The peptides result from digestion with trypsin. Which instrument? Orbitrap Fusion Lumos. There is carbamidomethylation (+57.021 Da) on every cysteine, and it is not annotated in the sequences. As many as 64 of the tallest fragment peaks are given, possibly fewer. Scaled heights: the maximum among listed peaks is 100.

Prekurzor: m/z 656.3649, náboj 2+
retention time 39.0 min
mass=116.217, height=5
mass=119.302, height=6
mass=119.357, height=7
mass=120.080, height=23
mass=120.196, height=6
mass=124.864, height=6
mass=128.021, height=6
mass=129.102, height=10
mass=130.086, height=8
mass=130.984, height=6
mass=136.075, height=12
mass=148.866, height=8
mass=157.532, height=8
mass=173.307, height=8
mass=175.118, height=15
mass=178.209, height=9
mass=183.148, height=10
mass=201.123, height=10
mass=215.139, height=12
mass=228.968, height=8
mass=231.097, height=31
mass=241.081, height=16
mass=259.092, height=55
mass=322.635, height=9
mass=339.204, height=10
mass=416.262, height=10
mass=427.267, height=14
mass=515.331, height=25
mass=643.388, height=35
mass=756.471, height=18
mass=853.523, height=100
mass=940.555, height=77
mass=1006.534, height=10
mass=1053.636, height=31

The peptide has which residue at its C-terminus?
R, arginine.

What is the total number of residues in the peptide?
Length: 11 residues.

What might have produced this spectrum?
EEISPLQVQIR
Estimated confidence: near certain, 99%

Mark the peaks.
y1+ 175.118
internal IS 201.123
a2+ 231.097
b2-H2O+ 241.081
b2+ 259.092
internal PLQ 339.204
y3+ 416.262
y7++ 427.267
y4+ 515.331
y5+ 643.388
y6+ 756.471
y7+ 853.523
y8+ 940.555
y9+ 1053.636

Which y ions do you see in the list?
y1, y3, y4, y5, y6, y7, y8 and y9.